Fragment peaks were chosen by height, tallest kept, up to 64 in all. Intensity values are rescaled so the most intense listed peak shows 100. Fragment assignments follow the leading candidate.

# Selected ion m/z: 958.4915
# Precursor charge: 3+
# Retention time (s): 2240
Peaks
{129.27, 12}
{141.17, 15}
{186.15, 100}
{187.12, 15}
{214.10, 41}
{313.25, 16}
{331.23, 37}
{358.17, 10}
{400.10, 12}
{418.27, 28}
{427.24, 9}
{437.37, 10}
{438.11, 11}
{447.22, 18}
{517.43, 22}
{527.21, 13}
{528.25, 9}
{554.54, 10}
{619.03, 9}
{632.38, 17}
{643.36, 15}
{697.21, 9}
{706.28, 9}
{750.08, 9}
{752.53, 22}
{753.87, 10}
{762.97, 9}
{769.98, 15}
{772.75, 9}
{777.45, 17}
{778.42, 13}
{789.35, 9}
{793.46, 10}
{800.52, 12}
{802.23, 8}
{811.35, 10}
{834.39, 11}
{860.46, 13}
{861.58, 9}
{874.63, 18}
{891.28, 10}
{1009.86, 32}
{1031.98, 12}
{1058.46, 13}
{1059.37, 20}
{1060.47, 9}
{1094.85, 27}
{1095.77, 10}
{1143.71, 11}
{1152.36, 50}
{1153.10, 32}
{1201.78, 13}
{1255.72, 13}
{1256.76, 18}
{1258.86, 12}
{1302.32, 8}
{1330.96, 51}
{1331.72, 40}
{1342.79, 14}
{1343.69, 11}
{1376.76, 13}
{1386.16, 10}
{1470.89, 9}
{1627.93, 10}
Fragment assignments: y(3) +PSK (331.23), y(4) +S (418.27), y(5) +V (517.43), y(6) +D (632.38), y(8) +EI (874.63), y(12) (1255.72), y(13) +S (1342.79), y(14) +K (1470.89), y(19) 2+ (1009.86), y(20) 2+ +V (1059.37), y(21) 2+ +A (1094.85), y(22) 2+ +D (1152.36), y(23) 2+ +V (1201.78), y(24) 2+ +N (1258.86), y(25) 2+ +S (1302.32), y(26) 2+ +G (1330.96), b(2) +NV (214.10), b(4) +GS (358.17), y(3)-H2O (313.25), a(2) (186.15), y(13) isotope (1343.69)
Assignment: NVGSNVDAVYEVGVKSPANVEIDVSPSK (confidence 0.99)
Chemical formula: C124H201N33O45; Monoisotopic mass: 2872.4454 Da; Share of listed intensity explained: 50%; Precursor neutral mass: 2872.453 Da; Order not shown by the fragments: N1-V2, Y10-V14, P17-V20, E21-I22, P26-K28

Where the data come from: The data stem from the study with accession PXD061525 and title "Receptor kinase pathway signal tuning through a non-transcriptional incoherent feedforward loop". Organism: Arabidopsis thaliana. Experimental condition: treatment: CLE45 peptide; material: seedlings; dose: 20 nM; time: 2 h treatment; extract: anti-GFP immunoprecipitate, MAKR5 gel band 60-100 kDa. The protein sample was treated with trypsin for digestion. Spectra were acquired on Orbitrap Fusion. Low-resolution MS/MS; allow 0.5 m/z on fragment masses.